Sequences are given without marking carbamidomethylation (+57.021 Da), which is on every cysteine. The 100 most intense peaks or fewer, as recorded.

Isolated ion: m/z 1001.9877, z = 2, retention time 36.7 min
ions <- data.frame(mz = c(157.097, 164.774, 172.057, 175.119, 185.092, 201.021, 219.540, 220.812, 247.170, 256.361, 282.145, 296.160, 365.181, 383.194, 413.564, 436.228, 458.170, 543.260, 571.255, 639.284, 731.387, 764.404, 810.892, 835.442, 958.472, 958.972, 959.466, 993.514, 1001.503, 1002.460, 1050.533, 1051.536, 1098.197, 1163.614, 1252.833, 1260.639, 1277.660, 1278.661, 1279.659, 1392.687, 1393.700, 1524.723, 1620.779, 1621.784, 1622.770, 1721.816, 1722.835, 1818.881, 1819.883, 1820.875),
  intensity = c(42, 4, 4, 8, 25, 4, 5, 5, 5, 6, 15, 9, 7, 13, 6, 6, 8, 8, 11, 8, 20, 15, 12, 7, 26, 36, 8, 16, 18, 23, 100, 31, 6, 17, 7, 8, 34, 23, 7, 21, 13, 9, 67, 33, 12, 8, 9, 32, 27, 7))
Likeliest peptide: SPPTPMDNIGGTATNINFR
P(correct): 99%
Mods: none
Molecular formula: C85H135N25O29S
Theoretical neutral mass: 2001.9578 Da
Explained intensity: 82%
Cleavages seen: 13 of 18
Protein: RagB/SusD domain protein (Fjoh_4094, A5FCG9)
Species: Flavobacterium johnsoniae
Stretches of unproven order: P5-M6, G11-T12, T14-I16, N17-F18
Annotation: 1050.53 (y10); 1620.78 (y15); 157.10 (a2); 958.97 (y18 2+ iso1); 1277.66 (y12); 1621.78 (y15 iso1); 1818.88 (y17); 1051.54 (y10 iso1); 1819.88 (y17 iso1); 958.47 (y18 2+); 185.09 (b2); 1278.66 (y12 iso1); 1392.69 (y13); 1163.61 (y11); 993.51 (y9); 282.15 (b3); 764.40 (y6); 383.19 (b4); 1393.70 (y13 iso1); 810.89 (y15 2+); 571.26 (int. PMDNI); 296.16 (int. PPT); 1721.82 (y16); 1260.64 (y12-NH3); 175.12 (y1); 639.28 (int. PPTPMD); 458.17 (int. PMDN); 959.47 (y18 2+ iso2); 1279.66 (y12 iso2); 835.44 (y7); 1820.88 (y17 iso2); 365.18 (b4-H2O); 436.23 (y3)

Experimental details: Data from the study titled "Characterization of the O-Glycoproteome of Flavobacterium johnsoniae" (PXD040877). The sample analysed here came from Flavobacterium johnsoniae UW101. The sample: strain: UW101; extract: SDS-PAGE gel bands, trypsin digest. Proteins were subjected to digestion with trypsin. These spectra were measured on Orbitrap Fusion Lumos.